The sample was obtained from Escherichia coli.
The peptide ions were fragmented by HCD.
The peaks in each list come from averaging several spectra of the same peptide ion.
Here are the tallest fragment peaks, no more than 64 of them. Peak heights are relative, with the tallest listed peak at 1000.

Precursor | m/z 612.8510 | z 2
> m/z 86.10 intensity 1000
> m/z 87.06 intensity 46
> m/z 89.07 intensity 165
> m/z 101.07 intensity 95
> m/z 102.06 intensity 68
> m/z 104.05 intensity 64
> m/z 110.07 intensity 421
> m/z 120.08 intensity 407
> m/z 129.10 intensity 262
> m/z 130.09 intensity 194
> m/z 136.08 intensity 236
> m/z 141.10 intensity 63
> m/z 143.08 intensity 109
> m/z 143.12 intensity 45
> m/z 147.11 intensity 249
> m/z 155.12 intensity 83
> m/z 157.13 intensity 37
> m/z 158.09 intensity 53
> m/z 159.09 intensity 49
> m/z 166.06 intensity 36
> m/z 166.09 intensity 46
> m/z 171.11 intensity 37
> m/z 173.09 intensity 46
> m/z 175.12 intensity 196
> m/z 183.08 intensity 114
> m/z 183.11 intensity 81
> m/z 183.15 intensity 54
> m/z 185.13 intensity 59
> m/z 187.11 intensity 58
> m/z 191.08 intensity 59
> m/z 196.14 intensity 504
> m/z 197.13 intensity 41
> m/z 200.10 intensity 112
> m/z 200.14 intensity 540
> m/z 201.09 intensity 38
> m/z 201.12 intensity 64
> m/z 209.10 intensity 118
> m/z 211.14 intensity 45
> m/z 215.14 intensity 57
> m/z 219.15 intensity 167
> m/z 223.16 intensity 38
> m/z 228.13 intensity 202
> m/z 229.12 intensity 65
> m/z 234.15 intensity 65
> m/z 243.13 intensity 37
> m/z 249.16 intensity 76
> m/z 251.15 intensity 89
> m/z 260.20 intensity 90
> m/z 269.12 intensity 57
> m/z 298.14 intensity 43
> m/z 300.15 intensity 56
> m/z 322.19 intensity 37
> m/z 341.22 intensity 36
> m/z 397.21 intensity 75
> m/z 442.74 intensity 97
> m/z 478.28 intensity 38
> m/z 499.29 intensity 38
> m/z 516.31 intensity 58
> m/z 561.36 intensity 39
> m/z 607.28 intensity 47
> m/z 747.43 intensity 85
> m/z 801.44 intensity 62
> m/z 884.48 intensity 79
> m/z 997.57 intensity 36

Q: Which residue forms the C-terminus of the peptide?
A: K = lysine.

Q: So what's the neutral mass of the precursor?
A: In daltons, 1223.687, from (m/z − 1.00728) × 2.

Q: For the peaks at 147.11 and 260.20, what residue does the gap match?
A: The gap amounts to 113.09; the matching residue is leucine or isoleucine (L/I) at residue mass 113.08.

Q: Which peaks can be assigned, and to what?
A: 147.11 = y1 +K | 260.20 = y2 +L | 561.36 = y5 +TSL | 747.43 = y7 +AD | 884.48 = y8 +H | 442.74 = y8^2 | 997.57 = y9 +L | 499.29 = y9^2 | 228.13 = b2 +NI | 341.22 = b3 +L | 478.28 = b4 +H | 129.10 = y1-H2O | 130.09 = y1-NH3 | 87.06 = a1 | 200.14 = a2 | 183.11 = internal SL-H2O | 201.12 = internal SL | 209.10 = internal HA | 223.16 = internal LH-CO | 251.15 = internal LH | 322.19 = internal LHA | 86.10 = immonium L/I | 110.07 = immonium H

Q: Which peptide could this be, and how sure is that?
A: NILHADTSLLK
Match probability: 0.99